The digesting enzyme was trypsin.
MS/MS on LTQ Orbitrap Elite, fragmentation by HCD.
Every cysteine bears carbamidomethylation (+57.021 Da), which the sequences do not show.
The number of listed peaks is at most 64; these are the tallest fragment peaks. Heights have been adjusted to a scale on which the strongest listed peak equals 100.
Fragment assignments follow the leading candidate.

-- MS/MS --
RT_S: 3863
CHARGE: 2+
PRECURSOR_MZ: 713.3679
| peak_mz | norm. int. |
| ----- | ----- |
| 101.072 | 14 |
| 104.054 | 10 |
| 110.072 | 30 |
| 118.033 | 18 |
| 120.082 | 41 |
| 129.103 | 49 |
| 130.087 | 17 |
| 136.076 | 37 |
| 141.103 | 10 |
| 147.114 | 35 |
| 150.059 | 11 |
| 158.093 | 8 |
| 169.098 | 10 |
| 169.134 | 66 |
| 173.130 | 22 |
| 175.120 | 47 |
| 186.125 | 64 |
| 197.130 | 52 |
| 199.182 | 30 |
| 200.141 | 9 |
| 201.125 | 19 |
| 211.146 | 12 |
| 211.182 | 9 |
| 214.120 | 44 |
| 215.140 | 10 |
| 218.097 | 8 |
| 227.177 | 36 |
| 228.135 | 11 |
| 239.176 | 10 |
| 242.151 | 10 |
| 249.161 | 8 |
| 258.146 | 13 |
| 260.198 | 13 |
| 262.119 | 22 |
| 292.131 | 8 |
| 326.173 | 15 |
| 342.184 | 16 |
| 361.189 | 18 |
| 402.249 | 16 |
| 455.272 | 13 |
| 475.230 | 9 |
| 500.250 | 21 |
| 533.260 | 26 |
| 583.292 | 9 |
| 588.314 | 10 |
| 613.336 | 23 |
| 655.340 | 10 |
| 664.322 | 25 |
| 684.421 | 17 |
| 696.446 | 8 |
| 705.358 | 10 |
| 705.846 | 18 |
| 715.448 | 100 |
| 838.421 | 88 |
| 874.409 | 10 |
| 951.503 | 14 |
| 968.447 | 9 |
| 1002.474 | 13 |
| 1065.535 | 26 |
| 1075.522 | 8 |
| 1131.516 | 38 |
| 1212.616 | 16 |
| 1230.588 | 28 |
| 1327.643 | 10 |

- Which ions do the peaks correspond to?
  175.120: y_1, 402.249: y_3, 838.421: y_7, 951.503: y_8, 1065.535: y_9, 1212.616: y_10, 214.120: b_2, 361.189: b_3, 475.230: b_4, 588.314: b_5, 158.093: y_1-NH3, 500.250: y_4-NH3, 186.125: a_2, 101.072: immonium Q, 110.072: immonium H, 120.082: immonium F

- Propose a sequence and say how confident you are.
  NVFNLPSHDQVR
Confidence in the match: 99%
Likely co-fragmented peptide: VPVEQNRPEDLM [z=2] - 150.059: y_1, 197.130: b_2, 874.409: y_7, 1002.474: y_8, 1131.516: y_9, 1230.588: y_10, 1327.643: y_11